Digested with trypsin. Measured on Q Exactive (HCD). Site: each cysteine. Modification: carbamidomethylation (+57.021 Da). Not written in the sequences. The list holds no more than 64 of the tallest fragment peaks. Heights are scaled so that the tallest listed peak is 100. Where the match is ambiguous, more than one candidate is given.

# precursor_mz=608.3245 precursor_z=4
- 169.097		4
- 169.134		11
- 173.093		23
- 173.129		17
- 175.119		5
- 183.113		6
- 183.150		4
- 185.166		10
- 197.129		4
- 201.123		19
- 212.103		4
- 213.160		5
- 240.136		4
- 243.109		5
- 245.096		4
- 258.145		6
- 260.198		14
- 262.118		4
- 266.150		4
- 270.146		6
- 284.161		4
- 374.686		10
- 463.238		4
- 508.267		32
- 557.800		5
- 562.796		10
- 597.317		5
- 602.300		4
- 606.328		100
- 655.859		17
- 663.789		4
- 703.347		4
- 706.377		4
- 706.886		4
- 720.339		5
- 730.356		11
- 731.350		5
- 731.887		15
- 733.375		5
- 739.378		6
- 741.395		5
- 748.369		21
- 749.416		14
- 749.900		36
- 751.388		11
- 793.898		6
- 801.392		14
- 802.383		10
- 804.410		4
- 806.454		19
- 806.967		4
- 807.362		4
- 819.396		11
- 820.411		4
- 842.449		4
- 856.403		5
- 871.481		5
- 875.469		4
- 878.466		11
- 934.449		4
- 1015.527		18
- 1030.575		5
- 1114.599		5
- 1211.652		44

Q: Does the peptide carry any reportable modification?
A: No reportable modification.

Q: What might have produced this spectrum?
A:
#1 TAIGSFNGALSTVPVHEMGTTVIK 99%

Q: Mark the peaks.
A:
  606.328 y11++
  1211.652 y11
  749.900 y14++
  508.267 y9++
  173.093 b2
  748.369 b8
  806.454 y15++
  201.123 int. LS
  1015.527 y9
  655.859 y12++
  173.129 int. LS-CO
  260.198 y2
  801.392 b9-H2O
  749.416 y7
  878.466 y8
  169.134 int. VP-CO
  730.356 b8-H2O
  819.396 b9
  185.166 int. VI-CO
  802.383 b9-NH3
  258.145 int. IGS
  183.113 int. LS-H2O
  731.350 b8-NH3
  597.317 y11-H2O++
  213.160 int. VI
  741.395 y14-NH3++
  243.109 int. NGA
  1114.599 y10
  557.800 y10++
  197.129 int. VP
  262.118 int. FN
  706.377 y13++
  240.136 int. IGS-H2O

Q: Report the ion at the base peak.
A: The peak at m/z 606.328 is y11++: the last 11 residues (PVHEMGTTVIK), charge 2+.

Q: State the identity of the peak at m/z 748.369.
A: Ion: b8. m/z: 748.369. Corresponds to the first 8 residues (TAIGSFNG), charge 1+.